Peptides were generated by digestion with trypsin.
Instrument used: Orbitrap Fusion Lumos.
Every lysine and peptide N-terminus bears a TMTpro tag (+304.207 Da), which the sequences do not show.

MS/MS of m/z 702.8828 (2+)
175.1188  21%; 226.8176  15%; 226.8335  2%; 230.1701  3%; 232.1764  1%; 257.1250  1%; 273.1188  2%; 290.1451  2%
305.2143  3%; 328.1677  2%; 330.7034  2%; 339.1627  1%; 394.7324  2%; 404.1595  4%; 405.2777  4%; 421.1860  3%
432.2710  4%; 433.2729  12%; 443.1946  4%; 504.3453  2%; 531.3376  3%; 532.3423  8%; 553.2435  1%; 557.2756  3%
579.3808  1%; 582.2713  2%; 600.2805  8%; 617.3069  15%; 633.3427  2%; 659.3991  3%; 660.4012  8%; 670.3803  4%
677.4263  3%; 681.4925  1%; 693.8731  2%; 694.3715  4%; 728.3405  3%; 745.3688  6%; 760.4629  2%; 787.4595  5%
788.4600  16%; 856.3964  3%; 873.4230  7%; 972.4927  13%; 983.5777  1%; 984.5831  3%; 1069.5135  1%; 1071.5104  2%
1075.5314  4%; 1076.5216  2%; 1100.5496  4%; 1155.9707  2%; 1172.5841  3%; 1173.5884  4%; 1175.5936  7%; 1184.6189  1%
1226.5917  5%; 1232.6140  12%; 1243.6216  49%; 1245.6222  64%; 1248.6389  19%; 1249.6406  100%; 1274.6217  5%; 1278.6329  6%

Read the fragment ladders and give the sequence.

Taking the precursor at m/z 702.8828 with its charge of 2+, we get a neutral mass of 1403.751 Da.

y ladder from the C-terminus, baseline water + proton = 19.018:
y1 175.1188: +156.1010 = R
y2 290.1451: +115.0263 = D
y3 421.1860: +131.0409 = M
y5 617.3069: +196.1209 = a gap that may be P + V (this step gives no order)
y6 745.3688: +128.0619 = Q
y7 873.4230: +128.0542 = Q
y8 972.4927: +99.0697 = V
Gap from the last y ion to MH+: 432.27 = Q with the terminal +304.21

b-ion series, N-terminus onward, starting at 1.007 (a proton):
b1 433.2729: +432.2656 = Q with the terminal +304.21
b2 532.3423: +99.0694 = V
b3 660.4012: +128.0589 = Q
b4 788.4600: +128.0588 = Q
b6 984.5831: +196.1231 = a gap that may be P + V (this step gives no order)
From the last b ion to the whole peptide (MH+, less water): 402.16 = a stretch of undetermined residues

These singly charged ions give only part of the sequence: QVQQ[196.1231 Da]MDR.

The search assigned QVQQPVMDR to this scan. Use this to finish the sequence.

The gap of 196.1231 is PV, calculated 196.121.
Whole peptide: calculated 1403.752 Da, measured 1403.751.

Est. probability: 99%
Fragment annotation: 175.1188 y1; 273.1188 y2-NH3; 290.1451 y2; 305.2143 tag ion; 328.1677 int. PVM; 404.1595 y3-NH3; 405.2777 a1; 421.1860 y3; 433.2729 b1; 443.1946 int. PVMD; 504.3453 a2; 532.3423 b2; 600.2805 y5-NH3; 617.3069 y5; 660.4012 b3; 693.8731 p-H2O^2; 694.3715 p-NH3^2; 728.3405 y6-NH3; 745.3688 y6; 760.4629 a4; 788.4600 b4; 856.3964 y7-NH3; 873.4230 y7; 972.4927 y8; 984.5831 b6